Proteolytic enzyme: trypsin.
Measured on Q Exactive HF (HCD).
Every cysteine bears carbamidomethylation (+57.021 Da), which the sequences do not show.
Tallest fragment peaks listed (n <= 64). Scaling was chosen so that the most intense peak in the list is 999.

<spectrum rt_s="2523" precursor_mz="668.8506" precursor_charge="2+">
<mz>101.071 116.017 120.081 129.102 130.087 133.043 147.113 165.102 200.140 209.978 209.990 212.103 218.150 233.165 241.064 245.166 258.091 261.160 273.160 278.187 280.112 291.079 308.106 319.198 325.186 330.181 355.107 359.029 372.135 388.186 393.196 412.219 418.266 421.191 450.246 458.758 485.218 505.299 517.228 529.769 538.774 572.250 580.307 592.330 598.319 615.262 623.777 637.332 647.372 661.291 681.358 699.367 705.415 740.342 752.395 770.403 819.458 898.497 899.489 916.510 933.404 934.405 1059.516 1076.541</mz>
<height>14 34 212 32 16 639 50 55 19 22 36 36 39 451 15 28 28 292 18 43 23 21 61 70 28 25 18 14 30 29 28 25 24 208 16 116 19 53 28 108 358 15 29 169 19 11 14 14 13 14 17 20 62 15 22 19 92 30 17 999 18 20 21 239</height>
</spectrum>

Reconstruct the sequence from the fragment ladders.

The precursor sits at m/z 668.8506 with charge 2+, so the neutral mass is 1335.687 Da.

y series read C-terminus first; origin at water plus a proton (19.018):
y1 147.113: +128.095 = K
y2 218.150: +71.037 = A
y3 319.198: +101.048 = T
y4 418.266: +99.068 = V
y5 505.299: +87.033 = S
y6 592.330: +87.031 = S
y7 705.415: +113.085 = L/I
y8 819.458: +114.043 = N
y9 916.510: +97.052 = P
y10 1076.541: +160.031 = C(+57.02)
Going from the last y ion to the whole peptide (MH+): 260.15 = tentatively F + L/I, order unknown

The b ladder begins at 1.007 (a proton) and is read from the N-terminus:
b2 261.160: +260.153 = tentatively F + L/I, order unknown
b3 421.191: +160.031 = C(+57.02)

That gives <260.153>CPNLSSVTAK; these steps do not settle the rest. L stands for leucine or isoleucine, which have the same mass.

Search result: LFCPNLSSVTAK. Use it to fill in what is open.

- LF: calculated 260.152, observed 260.153
The whole peptide comes to 1335.686 Da, against 1335.687 measured.

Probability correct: 99%
Peaks accounted for: {"y(1)": 147.113, "y(2)": 218.150, "y(3)": 319.198, "y(4)": 418.266, "y(5)": 505.299, "y(6)": 592.330, "y(7)": 705.415, "y(8)": 819.458, "y(9)": 916.510, "y(9)++": 458.758, "y(10)": 1076.541, "y(10)++": 538.774, "b(2)": 261.160, "b(3)": 421.191, "y(1)-H2O": 129.102, "y(1)-NH3": 130.087, "y(2)-H2O": 200.140, "y(9)-H2O": 898.497, "y(9)-NH3": 899.489, "y(9)-NH3++": 450.246, "y(10)-NH3": 1059.516, "y(10)-H2O++": 529.769, "b(5)-NH3": 615.262, "a(2)": 233.165, "a(3)": 393.196, "int. PN": 212.103, "int. CP": 258.091, "int. FC-CO": 280.112, "int. FC": 308.106, "int. PNL": 325.186, "int. CPN": 372.135, "int. PNLS": 412.219, "int. CPNL": 485.218, "int. PNLSSV": 598.319, "immonium F": 120.081, "immonium C(cam)": 133.043}